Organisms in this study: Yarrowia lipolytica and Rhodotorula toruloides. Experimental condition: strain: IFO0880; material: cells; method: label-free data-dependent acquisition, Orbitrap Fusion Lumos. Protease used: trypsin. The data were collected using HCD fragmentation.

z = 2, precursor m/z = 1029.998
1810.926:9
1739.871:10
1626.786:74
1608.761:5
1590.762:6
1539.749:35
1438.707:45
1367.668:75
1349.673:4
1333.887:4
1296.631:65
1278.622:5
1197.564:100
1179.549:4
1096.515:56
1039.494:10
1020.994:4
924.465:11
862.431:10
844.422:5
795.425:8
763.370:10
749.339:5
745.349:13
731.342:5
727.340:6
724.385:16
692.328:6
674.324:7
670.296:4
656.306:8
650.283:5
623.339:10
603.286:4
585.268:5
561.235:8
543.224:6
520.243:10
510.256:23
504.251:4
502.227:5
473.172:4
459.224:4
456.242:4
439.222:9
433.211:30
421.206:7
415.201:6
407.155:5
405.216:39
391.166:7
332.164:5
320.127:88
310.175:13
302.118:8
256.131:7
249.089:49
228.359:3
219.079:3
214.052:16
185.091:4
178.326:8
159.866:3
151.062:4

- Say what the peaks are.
  - y2 +YK, 310.175
- y3 +E, 439.222
- y4 +A, 510.256
- y5 +L, 623.339
- y6 +T, 724.385
- y7 +A, 795.425
- y8 +E, 924.465
- y9 +D, 1039.494
- y10 +G, 1096.515
- y11 +T, 1197.564
- y12 +V, 1296.631
- y13 +A, 1367.668
- y14 +A, 1438.707
- y15 +T, 1539.749
- y16 +S, 1626.786
- y17 +I, 1739.871
- b2 +TM(ox), 249.089
- b3 +A, 320.127
- b4 +I, 433.211
- b5 +S, 520.243
- b7 +TA, 692.328
- b8 +A, 763.370
- b9 +V, 862.431
- y3-H2O, 421.206
- y11-H2O, 1179.549
- y12-H2O, 1278.622
- y16-H2O, 1608.761
- b2-CH4SO, 185.091
- b3-CH4SO, 256.131
- b3-H2O, 302.118
- b4-H2O, 415.201
- b5-CH4SO, 456.242
- b5-H2O, 502.227
- b6-H2O, 603.286
- b7-H2O, 674.324
- b8-H2O, 745.349
- b9-H2O, 844.422
- a4, 405.216
- precursor-H2O^2, 1020.994
- int(M(ox)A), 219.079
- int(M(ox)AI), 332.164

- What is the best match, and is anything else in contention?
  TM(ox)AISTAAVTGDEATLAEYK
Confidence: firm, 99%

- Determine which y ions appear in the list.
  y2, y3, y4, y5, y6, y7, y8, y9, y10, y11, y12, y13, y14, y15, y16 and y17.

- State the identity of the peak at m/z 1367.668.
  m/z 1367.668 is y13: the last 13 residues (AVTGDEATLAEYK), charge 1+.